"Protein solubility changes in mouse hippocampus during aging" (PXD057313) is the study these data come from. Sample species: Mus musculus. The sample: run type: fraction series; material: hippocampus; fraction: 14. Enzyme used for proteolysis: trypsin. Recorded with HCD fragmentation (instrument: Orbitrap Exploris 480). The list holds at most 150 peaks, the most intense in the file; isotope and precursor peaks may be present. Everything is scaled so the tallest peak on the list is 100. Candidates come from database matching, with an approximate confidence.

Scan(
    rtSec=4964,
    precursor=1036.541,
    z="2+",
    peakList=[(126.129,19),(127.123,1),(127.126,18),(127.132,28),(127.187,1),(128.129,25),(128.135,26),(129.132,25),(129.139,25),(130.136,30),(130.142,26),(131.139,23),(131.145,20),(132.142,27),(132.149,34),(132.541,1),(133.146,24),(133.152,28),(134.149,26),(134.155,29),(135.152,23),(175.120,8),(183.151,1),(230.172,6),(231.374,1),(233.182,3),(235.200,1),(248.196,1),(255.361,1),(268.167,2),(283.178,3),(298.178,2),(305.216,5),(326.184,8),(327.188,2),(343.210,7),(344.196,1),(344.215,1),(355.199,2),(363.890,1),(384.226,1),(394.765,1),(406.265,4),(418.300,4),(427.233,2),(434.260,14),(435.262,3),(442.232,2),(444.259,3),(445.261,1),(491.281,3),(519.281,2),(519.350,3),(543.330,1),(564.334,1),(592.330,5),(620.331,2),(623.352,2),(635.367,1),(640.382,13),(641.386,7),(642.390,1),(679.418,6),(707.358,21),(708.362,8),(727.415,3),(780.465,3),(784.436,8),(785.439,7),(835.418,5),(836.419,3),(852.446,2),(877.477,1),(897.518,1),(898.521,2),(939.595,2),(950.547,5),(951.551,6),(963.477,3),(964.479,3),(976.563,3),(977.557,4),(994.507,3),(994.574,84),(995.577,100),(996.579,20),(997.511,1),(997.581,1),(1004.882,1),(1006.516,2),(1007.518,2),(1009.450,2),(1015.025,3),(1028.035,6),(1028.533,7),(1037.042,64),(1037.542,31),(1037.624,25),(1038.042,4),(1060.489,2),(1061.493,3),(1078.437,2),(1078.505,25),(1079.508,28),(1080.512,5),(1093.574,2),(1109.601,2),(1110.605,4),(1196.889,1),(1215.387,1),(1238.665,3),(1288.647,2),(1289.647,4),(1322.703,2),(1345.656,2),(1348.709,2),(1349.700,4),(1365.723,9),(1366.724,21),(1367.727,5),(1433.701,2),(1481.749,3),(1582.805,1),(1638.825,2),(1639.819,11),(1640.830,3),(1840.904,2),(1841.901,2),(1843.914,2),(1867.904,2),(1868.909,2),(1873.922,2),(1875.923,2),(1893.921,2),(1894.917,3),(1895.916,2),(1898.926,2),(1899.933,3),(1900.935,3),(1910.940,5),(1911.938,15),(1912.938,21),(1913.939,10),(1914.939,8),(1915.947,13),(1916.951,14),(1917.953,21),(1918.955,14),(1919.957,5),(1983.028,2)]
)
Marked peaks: y(1) +R = 175.120, y(3) +PA = 343.210, y(4) +T = 444.259, y(5) +V = 543.330, y(6) +P = 640.382, y(7) +S = 727.415, y(8) +G = 784.436, y(9) +I = 897.518, y(10) +P = 994.574, y(11) +D = 1109.601, y(13) +QQ = 1365.723, y(16) +GTD = 1638.825, b(1) +(tmtpro)-E = 434.260, b(2) +G = 491.281, b(3) +T = 592.330, b(4) +D = 707.358, b(5) +Q = 835.418, b(6) +Q = 963.477, b(7) +D = 1078.505, b(9) +PI = 1288.647, b(10) +G = 1345.656, y(3)-17 = 326.184, y(4)-17 = 427.233, y(6)-17 = 623.352, y(10)-18 = 976.563, y(10)-17 = 977.557, b(7)-18 = 1060.489, a(1) = 406.265, a(3) = 564.334, parent-17(2+) = 1028.035, PIG internal = 268.167, PVT internal = 298.178, PIGS internal = 355.199, tag ion = 305.216, reporter ion = 126.129, reporter ion = 127.123, reporter ion = 127.126, reporter ion = 127.132, reporter ion = 128.129, reporter ion = 128.135, reporter ion = 129.132, reporter ion = 129.139, reporter ion = 130.136, reporter ion = 130.142, reporter ion = 131.139, reporter ion = 131.145, reporter ion = 132.142, reporter ion = 132.149, reporter ion = 133.146, reporter ion = 133.152, reporter ion = 134.149, reporter ion = 134.155, reporter ion = 135.152, y(3)-17+i = 327.188, y(3)+i = 344.215, b(1)+i = 435.262, y(4)+i = 445.261, y(6)+i = 641.386, y(6)+2i = 642.390, b(4)+i = 708.362, y(8)+i = 785.439, b(5)+i = 836.419, y(9)+i = 898.521, b(6)+i = 964.479, y(10)+i = 995.577, y(10)+2i = 996.579, y(10)+3i = 997.581, parent-17(2+)+i = 1028.533, b(7)+i = 1079.508, b(7)+2i = 1080.512
Likeliest peptide: (tmtpro)-EGTDQQDPIGSPVTPAR [99%]
Calculated monoisotopic mass: 2071.0507 Da; Explained intensity: 68%; Cleavages seen: 15 of 16; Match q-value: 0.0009; Protein: Leucine-rich repeat-containing protein 75A (Lrrc75a, Q7TSF4); Residues: 312-328; Species: Mus musculus; Precursor neutral mass: 2071.067 Da; Residues the ladder does not order: P15-A16